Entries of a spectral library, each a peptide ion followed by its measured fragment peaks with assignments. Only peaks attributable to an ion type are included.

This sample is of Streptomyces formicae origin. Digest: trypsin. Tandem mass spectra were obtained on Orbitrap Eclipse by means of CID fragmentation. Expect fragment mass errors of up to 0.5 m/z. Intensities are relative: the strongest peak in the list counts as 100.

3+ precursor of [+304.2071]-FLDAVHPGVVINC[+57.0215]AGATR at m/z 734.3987
1214.60=95 = y12
1118.56=9 = y11 isotope
1117.51=12 = y11
988.54=38 = b6 isotope
987.57=51 = b6
962.47=18 = y9 isotope
961.45=24 = y9
863.42=19 = y8 isotope
862.43=32 = y8
851.46=64 = b5 isotope
850.48=100 = b5
761.87=25 = y15++
752.37=15 = b4 isotope
751.35=29 = b4
750.32=11 = y7 isotope
749.31=21 = y7
725.87=9 = y14++
681.37=20 = b3 isotope
680.37=46 = b3
676.79=13 = y13++
670.35=21 = b10++
621.33=20 = b9++
607.83=61 = y12++
494.24=45 = b6++
451.32=35 = y13+++
Probability: 0.99